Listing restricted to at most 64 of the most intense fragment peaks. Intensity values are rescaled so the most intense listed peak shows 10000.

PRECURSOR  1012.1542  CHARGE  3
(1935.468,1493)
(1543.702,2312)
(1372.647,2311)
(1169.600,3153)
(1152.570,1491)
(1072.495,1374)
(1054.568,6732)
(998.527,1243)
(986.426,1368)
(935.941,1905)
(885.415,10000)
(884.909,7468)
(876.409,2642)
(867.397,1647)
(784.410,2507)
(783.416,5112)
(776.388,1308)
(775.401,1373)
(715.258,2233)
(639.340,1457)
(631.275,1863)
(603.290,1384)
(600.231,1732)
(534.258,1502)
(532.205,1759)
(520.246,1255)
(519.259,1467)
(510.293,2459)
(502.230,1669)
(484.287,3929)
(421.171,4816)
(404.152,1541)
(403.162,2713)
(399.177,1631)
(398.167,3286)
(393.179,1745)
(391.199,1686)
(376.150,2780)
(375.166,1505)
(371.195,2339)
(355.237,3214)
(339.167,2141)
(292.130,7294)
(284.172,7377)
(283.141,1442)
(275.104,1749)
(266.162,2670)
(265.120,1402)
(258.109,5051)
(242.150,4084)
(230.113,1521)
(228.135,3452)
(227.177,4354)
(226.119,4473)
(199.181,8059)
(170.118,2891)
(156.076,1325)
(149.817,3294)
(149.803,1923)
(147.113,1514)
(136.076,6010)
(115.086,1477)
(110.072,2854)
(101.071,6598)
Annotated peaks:
101.071 → imm(Q)
110.072 → imm(H)
136.076 → imm(Y)
147.113 → y1
199.181 → a2
227.177 → b2
266.162 → y2-H2O
283.141 → internal PQG
284.172 → y2
355.237 → b3
371.195 → internal LQE
375.166 → internal QYT-H2O
391.199 → internal YQV
393.179 → internal QYT
398.167 → internal PQGD
403.162 → internal QEY-H2O
421.171 → internal QEY
484.287 → y4
519.259 → internal YQVQ
534.258 → internal LQEY
600.231 → internal PQGDSD
775.401 → b6
783.416 → y7
876.409 → y16-NH3 2+
884.909 → y16 2+
885.415 → y16 2+ isotope
1054.568 → y9
1072.495 → y19-NH3 2+
1152.570 → y10-NH3
1169.600 → y10
1543.702 → y14
Candidates:
* ILQEYQVQYTPQGDSDDGK[hydroxyisobutyryl]GNQTVHK: 40%

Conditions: Sampled organism(s): Mus musculus. The proteins were cleaved with trypsin. Setup: Q Exactive Plus, HCD.